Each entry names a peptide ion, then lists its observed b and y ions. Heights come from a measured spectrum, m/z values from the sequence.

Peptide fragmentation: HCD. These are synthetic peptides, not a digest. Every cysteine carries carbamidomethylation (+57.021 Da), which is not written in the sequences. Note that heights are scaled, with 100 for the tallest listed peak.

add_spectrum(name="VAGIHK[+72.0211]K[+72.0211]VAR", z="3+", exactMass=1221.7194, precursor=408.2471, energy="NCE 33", ms2={171.113: (11, "b2"), 175.119: (19, "y1"), 228.134: (1, "b3"), 246.156: (10, "y2"), 345.224: (13, "y3"), 373.232: (1, "y5++"), 441.761: (100, "y6++"), 498.303: (6, "y7++"), 526.814: (20, "y8++"), 545.341: (43, "y4"), 562.333: (37, "y9++"), 745.457: (84, "y5"), 878.509: (3, "b7"), 882.516: (49, "y6"), 995.600: (2, "y7"), 1052.621: (1, "y8")})

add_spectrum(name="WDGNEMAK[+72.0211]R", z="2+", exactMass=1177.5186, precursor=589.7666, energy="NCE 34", ms2={175.119: (52, "y1"), 302.114: (10, "b2"), 359.135: (4, "b3"), 375.235: (11, "y2"), 446.272: (30, "y3"), 577.313: (45, "y4"), 706.355: (23, "y5"), 820.398: (20, "y6"), 877.420: (100, "y7"), 992.447: (75, "y8")})

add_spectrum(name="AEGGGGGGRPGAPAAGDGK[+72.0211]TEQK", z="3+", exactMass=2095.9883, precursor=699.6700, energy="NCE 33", ms2={147.113: (4, "y1"), 201.087: (42, "b2"), 258.108: (9, "b3"), 275.171: (10, "y2"), 315.130: (2, "b4"), 350.162: (1, "b9++"), 353.193: (1, "y5++"), 372.151: (1, "b5"), 381.703: (1, "y6++"), 404.214: (5, "y3"), 427.199: (1, "b11++"), 429.173: (1, "b6"), 439.217: (1, "y7++"), 462.718: (1, "b12++"), 467.727: (1, "y8++"), 503.246: (2, "y9++"), 505.262: (13, "y4"), 511.244: (1, "b13++"), 538.765: (1, "y10++"), 546.763: (2, "b14++"), 582.281: (1, "b15++"), 587.291: (10, "y11++"), 610.792: (1, "b16++"), 622.810: (1, "y12++"), 651.320: (1, "y13++"), 699.317: (4, "b9"), 699.847: (2, "y14++"), 705.378: (2, "y5"), 762.399: (23, "y6"), 777.897: (1, "y15++"), 806.408: (4, "y16++"), 834.919: (10, "y17++"), 847.398: (1, "b20++"), 853.391: (3, "b11"), 863.429: (14, "y18++"), 877.426: (7, "y7"), 891.940: (20, "y19++"), 920.451: (20, "y20++"), 924.428: (10, "b12"), 934.448: (24, "y8"), 948.962: (100, "y21++"), 1005.485: (20, "y9"), 1013.483: (2, "y22++"), 1021.481: (3, "b13"), 1076.522: (8, "y10"), 1092.518: (2, "b14"), 1163.555: (1, "b15"), 1173.575: (10, "y11"), 1220.577: (1, "b16"), 1244.612: (1, "y12"), 1301.633: (1, "y13"), 1398.686: (5, "y14"), 1693.789: (1, "b20")})

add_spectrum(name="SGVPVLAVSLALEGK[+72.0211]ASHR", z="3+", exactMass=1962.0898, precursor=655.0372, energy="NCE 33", ms2={145.061: (15, "b2"), 175.119: (72, "y1"), 244.129: (24, "b3"), 312.178: (14, "y2"), 399.210: (24, "y3"), 470.247: (30, "y4"), 620.836: (25, "y11++"), 670.363: (36, "y5"), 670.370: (36, "y12++"), 705.889: (35, "y13++"), 727.385: (100, "y6"), 762.431: (61, "y14++"), 811.965: (23, "y15++"), 856.427: (72, "y7"), 860.491: (30, "y16++"), 969.511: (71, "y8"), 1040.548: (83, "y9"), 1153.632: (22, "y10"), 1240.664: (86, "y11"), 1339.733: (25, "y12"), 1410.770: (14, "y13")})

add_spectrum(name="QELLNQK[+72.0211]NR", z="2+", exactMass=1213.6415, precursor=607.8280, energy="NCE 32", ms2={175.119: (15, "y1"), 258.108: (33, "b2"), 289.162: (18, "y2"), 309.172: (1, "y4++"), 366.193: (4, "y5++"), 371.193: (22, "b3"), 422.735: (4, "y6++"), 484.277: (2, "b4"), 489.278: (27, "y3"), 598.320: (3, "b5"), 617.337: (39, "y4"), 731.379: (100, "y5"), 844.464: (51, "y6"), 957.548: (48, "y7"), 1040.537: (1, "b8"), 1086.590: (9, "y8")})

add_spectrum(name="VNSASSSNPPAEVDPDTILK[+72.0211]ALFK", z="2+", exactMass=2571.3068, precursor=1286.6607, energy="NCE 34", ms2={147.113: (13, "y1"), 214.119: (22, "b2"), 294.181: (47, "y2"), 301.151: (30, "b3"), 372.188: (12, "b4"), 407.265: (28, "y3"), 478.302: (43, "y4"), 678.419: (38, "y5"), 747.327: (13, "b8"), 791.503: (28, "y6"), 904.587: (12, "y7"), 913.501: (37, "y16++"), 1005.634: (21, "y8"), 1217.714: (100, "y10"), 1332.741: (29, "y11"), 1431.809: (17, "y12"), 1728.942: (11, "y15"), 1825.995: (26, "y16")})

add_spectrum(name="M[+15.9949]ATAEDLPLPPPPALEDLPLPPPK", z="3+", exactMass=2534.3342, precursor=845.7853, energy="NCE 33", ms2={147.113: (4, "y1"), 171.113: (2, "y3++"), 244.166: (13, "y2"), 341.218: (34, "y3"), 438.271: (100, "y4"), 551.355: (1, "y5"), 643.871: (5, "y12++"), 648.408: (18, "y6"), 692.398: (43, "y13++"), 740.924: (32, "y14++"), 761.492: (11, "y7"), 789.451: (70, "y15++"), 876.519: (7, "y8"), 1005.562: (8, "y9"), 1118.646: (5, "y10"), 1189.683: (5, "y11"), 1286.735: (25, "y12"), 1383.788: (35, "y13"), 1480.841: (20, "y14"), 1577.894: (7, "y15")})

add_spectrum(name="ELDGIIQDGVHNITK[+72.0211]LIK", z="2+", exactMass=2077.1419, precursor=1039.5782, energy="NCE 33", ms2={147.113: (98, "y1"), 243.134: (26, "b2"), 260.197: (40, "y2"), 373.281: (28, "y3"), 415.182: (100, "b4"), 528.266: (57, "b5"), 573.397: (21, "y4"), 674.445: (34, "y5"), 775.949: (53, "y13++"), 787.529: (14, "y6"), 901.572: (48, "y7"), 1038.631: (52, "y8"), 1194.720: (57, "y10"), 1309.747: (47, "y11"), 1404.712: (18, "b13"), 1437.806: (48, "y12"), 1505.759: (23, "b14"), 1550.890: (59, "y13")})

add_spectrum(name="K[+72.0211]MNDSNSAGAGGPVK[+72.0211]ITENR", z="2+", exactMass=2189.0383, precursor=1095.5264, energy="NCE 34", ms2={175.119: (35, "y1"), 289.162: (35, "y2"), 332.164: (11, "b2"), 418.204: (17, "y3"), 446.207: (17, "b3"), 519.252: (53, "y4"), 632.336: (49, "y5"), 832.452: (39, "y6"), 1028.573: (31, "y8"), 1085.595: (39, "y9"), 1142.616: (71, "y10"), 1213.654: (34, "y11"), 1270.675: (100, "y12"), 1341.712: (45, "y13"), 1428.744: (35, "y14"), 1542.787: (13, "y15"), 1629.819: (12, "y16"), 1858.889: (12, "y18")})

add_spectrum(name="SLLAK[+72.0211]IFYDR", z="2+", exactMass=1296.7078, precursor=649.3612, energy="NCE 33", ms2={175.119: (37, "y1"), 201.123: (66, "b2"), 290.146: (7, "y2"), 314.207: (33, "b3"), 385.245: (33, "b4"), 453.209: (21, "y3"), 457.243: (6, "y6++"), 492.761: (2, "y7++"), 585.361: (3, "b5"), 600.278: (54, "y4"), 713.362: (78, "y5"), 913.478: (61, "y6"), 984.515: (100, "y7"), 1097.599: (57, "y8")})

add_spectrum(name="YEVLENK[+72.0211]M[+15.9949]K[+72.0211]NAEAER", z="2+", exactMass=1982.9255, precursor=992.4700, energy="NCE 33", ms2={175.119: (25, "y1"), 293.113: (100, "b2"), 304.162: (9, "y2"), 375.199: (20, "y3"), 392.182: (37, "b3"), 504.241: (15, "y4"), 575.278: (20, "y5"), 689.321: (27, "y6"), 889.437: (20, "y7"), 1036.473: (21, "y8"), 1236.589: (8, "y9"), 1350.632: (15, "y10"), 1479.674: (12, "y11"), 1480.699: (8, "b11"), 1592.758: (11, "y12")})

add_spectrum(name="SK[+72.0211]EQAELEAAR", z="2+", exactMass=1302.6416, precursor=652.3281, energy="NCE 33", ms2={175.119: (15, "y1"), 246.156: (4, "y2"), 288.155: (53, "b2"), 317.193: (16, "y3"), 373.172: (1, "b6++"), 417.198: (25, "b3"), 446.236: (12, "y4"), 545.257: (2, "b4"), 559.320: (23, "y5"), 608.812: (2, "y10++"), 616.294: (2, "b5"), 688.362: (28, "y6"), 759.400: (44, "y7"), 858.420: (1, "b7"), 887.458: (52, "y8"), 987.463: (2, "b8"), 1016.501: (100, "y9")})

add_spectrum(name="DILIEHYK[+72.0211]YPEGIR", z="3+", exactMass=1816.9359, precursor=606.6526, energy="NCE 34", ms2={175.119: (81, "y1"), 229.118: (71, "b2"), 286.164: (14, "y5++"), 288.203: (10, "y2"), 342.202: (8, "b3"), 345.224: (22, "y3"), 474.267: (13, "y4"), 571.320: (100, "y5"), 617.814: (61, "y9++"), 682.336: (23, "y10++"), 734.383: (55, "y6"), 738.878: (30, "y11++"), 795.420: (60, "y12++"), 934.499: (62, "y7"), 1097.563: (89, "y8"), 1234.621: (15, "y9"), 1363.664: (17, "y10")})